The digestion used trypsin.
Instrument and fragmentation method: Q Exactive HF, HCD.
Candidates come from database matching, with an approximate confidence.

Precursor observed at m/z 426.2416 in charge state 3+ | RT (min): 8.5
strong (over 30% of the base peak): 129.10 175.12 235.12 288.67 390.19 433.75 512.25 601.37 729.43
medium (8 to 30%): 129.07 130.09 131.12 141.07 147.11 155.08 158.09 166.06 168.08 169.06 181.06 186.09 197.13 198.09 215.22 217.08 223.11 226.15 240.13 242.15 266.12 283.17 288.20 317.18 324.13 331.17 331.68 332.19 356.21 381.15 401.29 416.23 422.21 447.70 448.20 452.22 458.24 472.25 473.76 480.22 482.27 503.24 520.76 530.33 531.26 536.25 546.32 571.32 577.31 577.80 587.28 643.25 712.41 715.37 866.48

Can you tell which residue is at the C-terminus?
Arginine, written R.

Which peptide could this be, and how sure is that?
GQKPHQAEILR (99%)

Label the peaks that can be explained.
a2: 158.09
b2-H2O: 168.08
b2-NH3: 169.06
y1: 175.12
b2: 186.09
y2: 288.20
y6-H2O^2: 356.21
y3: 401.29
y7^2: 433.75
y8-NH3^2: 473.76
y8^2: 482.27
y4: 530.33
b5-NH3: 531.26
y9^2: 546.32
y5: 601.37
y6-NH3: 712.41
y6: 729.43
y7: 866.48

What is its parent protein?
2'-5'-oligoadenylate synthase 3 (Oas3, Q8VI93), residues 540 to 550.

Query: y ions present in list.
y1, y2, y3, y4, y5, y6, y7, y8 and y9.

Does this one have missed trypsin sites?
The peptide contains none.